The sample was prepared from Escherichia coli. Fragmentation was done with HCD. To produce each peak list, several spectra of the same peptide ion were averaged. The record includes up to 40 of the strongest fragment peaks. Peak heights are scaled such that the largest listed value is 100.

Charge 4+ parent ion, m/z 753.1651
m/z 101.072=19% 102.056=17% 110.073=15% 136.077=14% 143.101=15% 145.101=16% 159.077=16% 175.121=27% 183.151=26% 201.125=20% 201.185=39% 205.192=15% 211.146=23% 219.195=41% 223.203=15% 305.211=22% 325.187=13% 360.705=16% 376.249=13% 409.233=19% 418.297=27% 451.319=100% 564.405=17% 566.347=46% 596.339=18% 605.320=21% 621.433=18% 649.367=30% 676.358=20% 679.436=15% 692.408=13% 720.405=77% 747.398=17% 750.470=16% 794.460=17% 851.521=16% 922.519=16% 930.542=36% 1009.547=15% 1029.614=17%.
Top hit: [iTRAQ8plex]-LC[Carbamidomethyl]AAPLVEGTLAATVSAASGADIDK[iTRAQ8plex]
Confidence: probable, 90%
Modified residues: an iTRAQ 8-plex tag on the N-terminus, carbamidomethylation on C2 and an iTRAQ 8-plex tag on K25
Bond coverage: 11 of 24
Organism: Escherichia coli
Matched peaks: 451.319 [y(1)], 566.347 [y(2)], 679.436 [y(3)], 794.460 [y(4)], 922.519 [y(6)], 1009.547 [y(7)], 418.297 [b(1)], 649.367 [b(3)], 720.405 [b(4)], 930.542 [b(6)], 1029.614 [b(7)], 692.408 [a(4)], 159.077 [int GT], 183.151 [int PL-28], 201.125 [int TV], 211.146 [int PL], 102.056 [E immonium], 305.211 [cleaved tag]